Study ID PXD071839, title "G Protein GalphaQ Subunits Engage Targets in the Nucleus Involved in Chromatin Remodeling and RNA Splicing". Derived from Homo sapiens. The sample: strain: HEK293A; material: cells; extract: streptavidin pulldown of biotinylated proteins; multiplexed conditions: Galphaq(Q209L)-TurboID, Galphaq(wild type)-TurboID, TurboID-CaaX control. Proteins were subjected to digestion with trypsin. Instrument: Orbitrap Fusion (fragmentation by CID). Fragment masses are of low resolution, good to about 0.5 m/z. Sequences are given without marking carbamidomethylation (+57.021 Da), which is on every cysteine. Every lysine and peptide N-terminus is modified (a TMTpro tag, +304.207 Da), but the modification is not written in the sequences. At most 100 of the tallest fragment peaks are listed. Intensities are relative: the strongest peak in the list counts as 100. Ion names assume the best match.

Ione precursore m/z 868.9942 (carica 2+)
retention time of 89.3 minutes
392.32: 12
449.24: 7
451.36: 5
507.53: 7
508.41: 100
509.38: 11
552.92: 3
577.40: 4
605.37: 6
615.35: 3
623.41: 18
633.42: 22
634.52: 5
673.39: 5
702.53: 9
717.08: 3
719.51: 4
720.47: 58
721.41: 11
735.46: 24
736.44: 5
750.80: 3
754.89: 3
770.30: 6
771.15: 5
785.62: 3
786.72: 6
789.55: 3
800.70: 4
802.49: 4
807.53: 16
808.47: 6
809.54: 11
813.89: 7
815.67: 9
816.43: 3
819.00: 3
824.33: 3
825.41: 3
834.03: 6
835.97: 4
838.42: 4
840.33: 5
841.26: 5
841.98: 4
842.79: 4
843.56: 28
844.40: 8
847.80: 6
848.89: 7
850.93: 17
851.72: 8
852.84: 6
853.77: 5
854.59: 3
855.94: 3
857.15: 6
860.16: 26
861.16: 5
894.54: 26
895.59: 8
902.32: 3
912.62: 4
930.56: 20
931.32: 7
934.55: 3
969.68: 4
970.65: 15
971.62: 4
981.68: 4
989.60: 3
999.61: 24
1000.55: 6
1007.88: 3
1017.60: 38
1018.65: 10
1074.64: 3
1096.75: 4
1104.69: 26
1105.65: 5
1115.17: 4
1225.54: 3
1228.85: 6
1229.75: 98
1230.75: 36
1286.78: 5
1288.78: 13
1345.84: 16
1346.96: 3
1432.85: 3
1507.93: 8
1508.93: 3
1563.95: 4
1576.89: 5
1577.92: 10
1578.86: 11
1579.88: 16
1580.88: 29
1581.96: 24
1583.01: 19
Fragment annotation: 451.36 [y(1)], 508.41 [y(2)], 623.41 [y(3)], 720.47 [y(4)], 807.53 [y(5)], 894.54 [y(6)], 1104.69 [y(8)], 552.92 [y(8) 2+], 1288.78 [y(10)], 1345.84 [y(11)], 673.39 [y(11) 2+], 392.32 [b(1)], 449.24 [b(2)], 633.42 [b(4)], 843.56 [b(6)], 930.56 [b(7)], 1017.60 [b(8)], 1229.75 [b(10)], 1286.78 [b(11)], 789.55 [y(5)-H2O], 615.35 [b(4)-H2O], 912.62 [b(7)-H2O], 999.61 [b(8)-H2O], 1096.75 [b(9)-H2O], 702.53 [a(5) or y(4)-H2O], 860.16 [prec-H2O 2+], 509.38 [y(2) isotope], 634.52 [b(4) isotope], 721.41 [y(4) isotope], 808.47 [y(5) isotope], 844.40 [b(6) isotope], 895.59 [y(6) isotope], 1000.55 [b(8)-H2O isotope], 1018.65 [b(8) isotope], 1105.65 [y(8) isotope], 1230.75 [b(10) isotope], 1346.96 [y(11) isotope]
Top hit: SGPSPLSSPN(+0.98)GK [98%]
Monoisotopic mass: 1735.9602 Da
Explained intensity: 63%
Backbone bonds with an ion: 9 of 11
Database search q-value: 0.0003
Protein: Ankyrin repeat domain-containing protein 17 (ANKRD17, O75179)
Observed mass: 1735.974 Da
Order not fixed by the main ion series: P3-S4, P5-L6